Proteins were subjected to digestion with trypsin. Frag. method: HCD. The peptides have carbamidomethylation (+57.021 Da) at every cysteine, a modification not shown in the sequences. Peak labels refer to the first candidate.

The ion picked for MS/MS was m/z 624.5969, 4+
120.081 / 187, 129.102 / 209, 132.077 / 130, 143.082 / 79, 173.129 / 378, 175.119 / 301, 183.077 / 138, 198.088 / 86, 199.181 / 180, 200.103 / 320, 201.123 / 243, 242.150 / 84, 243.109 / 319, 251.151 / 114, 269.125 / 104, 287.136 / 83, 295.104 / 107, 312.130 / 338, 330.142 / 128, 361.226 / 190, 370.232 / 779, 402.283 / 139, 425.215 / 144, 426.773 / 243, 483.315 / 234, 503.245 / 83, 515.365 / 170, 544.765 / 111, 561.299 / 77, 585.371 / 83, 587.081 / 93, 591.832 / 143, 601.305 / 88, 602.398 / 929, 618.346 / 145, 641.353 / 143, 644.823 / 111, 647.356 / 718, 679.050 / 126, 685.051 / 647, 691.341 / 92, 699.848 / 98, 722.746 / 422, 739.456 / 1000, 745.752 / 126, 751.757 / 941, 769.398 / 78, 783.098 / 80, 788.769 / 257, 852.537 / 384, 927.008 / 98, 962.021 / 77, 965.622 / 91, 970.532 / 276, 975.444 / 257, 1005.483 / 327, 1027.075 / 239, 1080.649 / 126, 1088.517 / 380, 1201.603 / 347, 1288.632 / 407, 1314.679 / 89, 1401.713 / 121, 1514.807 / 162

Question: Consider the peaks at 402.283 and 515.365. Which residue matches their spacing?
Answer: Gap: 113.082 | Match: leucine or isoleucine (L/I) | Residue mass: 113.084

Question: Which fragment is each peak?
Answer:
175.119,y1
402.283,y3
515.365,y4
602.398,y5
739.456,y6
370.232,y6^2
852.537,y7
426.773,y7^2
965.622,y8
483.315,y8^2
1080.649,y9
927.008,y16^2
618.346,y16^3
970.532,y17^2
647.356,y17^3
1027.075,y18^2
685.051,y18^3
722.746,y19^3
751.757,y20^3
243.109,b2
330.142,b3
585.371,y5-17
361.226,y6-18^2
962.021,y17-17^2
312.130,b3-18
425.215,b4-18
699.848,b13-17^2
173.129,int(SL-28)
201.123,int(SL)
251.151,int(LH)

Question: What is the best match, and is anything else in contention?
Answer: {"[Carbamyl]-AQSLLSTDREASIDILHSIVKR": "almost certain, 99%"}

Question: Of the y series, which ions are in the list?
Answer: y1, y3, y4, y5, y6, y7, y8, y9, y16, y17, y18, y19 and y20.